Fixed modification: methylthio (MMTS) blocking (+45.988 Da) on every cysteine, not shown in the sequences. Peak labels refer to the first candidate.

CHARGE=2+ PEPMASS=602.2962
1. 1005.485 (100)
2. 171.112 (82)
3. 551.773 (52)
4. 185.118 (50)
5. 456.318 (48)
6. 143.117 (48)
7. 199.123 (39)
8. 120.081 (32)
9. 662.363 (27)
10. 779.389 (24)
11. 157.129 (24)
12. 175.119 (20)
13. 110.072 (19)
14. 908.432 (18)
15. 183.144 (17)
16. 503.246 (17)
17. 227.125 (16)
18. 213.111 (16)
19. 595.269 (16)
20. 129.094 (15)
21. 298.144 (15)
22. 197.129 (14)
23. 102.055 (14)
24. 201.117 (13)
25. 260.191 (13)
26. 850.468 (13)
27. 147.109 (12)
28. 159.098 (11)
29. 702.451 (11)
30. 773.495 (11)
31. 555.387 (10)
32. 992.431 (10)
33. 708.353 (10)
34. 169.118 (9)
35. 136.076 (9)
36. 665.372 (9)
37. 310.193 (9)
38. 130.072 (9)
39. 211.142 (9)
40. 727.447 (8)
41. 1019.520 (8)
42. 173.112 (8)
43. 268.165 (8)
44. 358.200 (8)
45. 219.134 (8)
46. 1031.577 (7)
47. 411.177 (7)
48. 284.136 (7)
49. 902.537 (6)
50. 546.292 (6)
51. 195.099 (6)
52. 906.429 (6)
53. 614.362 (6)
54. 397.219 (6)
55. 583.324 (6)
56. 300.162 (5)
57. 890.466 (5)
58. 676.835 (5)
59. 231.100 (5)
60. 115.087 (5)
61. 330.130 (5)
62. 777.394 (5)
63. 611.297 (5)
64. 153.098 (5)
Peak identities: 175.12 -> y1, 595.27 -> y5, 708.35 -> y6, 779.39 -> y7, 908.43 -> y8, 1005.49 -> y9, 503.25 -> y9^2, 551.77 -> y10^2, 171.11 -> a2, 268.17 -> a3, 102.06 -> Imm-E
Shortlist:
#1 TPPEAIALCSR | 99%
Formula: C50H86N14O16S2
Theoretical neutral mass: 1202.5788 Da
Precursor mass error: -0.8 ppm
Matched intensity: 34%
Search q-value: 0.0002
Source protein: Glycogen synthase kinase-3 beta (GSK3A, A0A8V1A1J1)
Residues: 309-319
Observed mass: 1202.578 Da
Residues whose order the peaks leave open: A7-S10
Likely also present: AVEEAFVPVIK, charge 2, m/z 601.35; its peaks: 456.32 -> y4, 555.39 -> y5, 702.45 -> y6, 773.50 -> y7, 902.54 -> y8, 1031.58 -> y9

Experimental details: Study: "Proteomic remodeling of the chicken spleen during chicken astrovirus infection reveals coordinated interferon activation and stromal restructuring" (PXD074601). The sample was taken from Gallus gallus. Experimental condition: strain: specific-pathogen-free White Leghorn; material: spleen; time: 4 days post-infection. Protein cleavage by trypsin. Instrument | Q Exactive.